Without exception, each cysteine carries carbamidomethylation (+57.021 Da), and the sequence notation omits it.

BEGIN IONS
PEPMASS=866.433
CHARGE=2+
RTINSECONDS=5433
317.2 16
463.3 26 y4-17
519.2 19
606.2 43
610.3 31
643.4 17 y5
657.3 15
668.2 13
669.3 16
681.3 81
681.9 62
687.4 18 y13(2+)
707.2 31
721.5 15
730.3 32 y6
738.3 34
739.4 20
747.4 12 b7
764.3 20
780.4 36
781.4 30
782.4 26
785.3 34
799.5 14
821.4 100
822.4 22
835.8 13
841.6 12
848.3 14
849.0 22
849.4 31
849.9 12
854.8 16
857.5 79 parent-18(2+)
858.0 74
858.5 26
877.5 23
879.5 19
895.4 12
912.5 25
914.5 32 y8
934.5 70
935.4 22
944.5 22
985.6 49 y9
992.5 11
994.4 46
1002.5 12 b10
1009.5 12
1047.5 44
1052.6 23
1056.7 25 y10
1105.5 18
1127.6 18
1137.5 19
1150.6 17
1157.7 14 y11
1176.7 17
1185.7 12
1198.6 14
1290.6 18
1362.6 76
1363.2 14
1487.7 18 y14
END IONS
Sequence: LMNDTTAAALSYGIYK, 0.99
Elemental formula: C77H122N18O25S
Theoretical neutral mass: 1730.8549 Da
Explained intensity: 19%
Protein: Heat shock protein 70 (AB1Y20_014530, A0AB34IAS9)
Taxon: Prymnesium parvum

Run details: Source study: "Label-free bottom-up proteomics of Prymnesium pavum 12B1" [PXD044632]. Organism(s): Prymnesium parvum. Recorded for this sample: strain: 12B1; material: lyophilized cell pellet; extract: tryptic peptides (urea/SDS lysate). Cleaved with trypsin. Peptides were fragmented with CID and the spectra were recorded on Orbitrap Fusion. Fragments were measured at unit resolution, so match them within 0.5 m/z.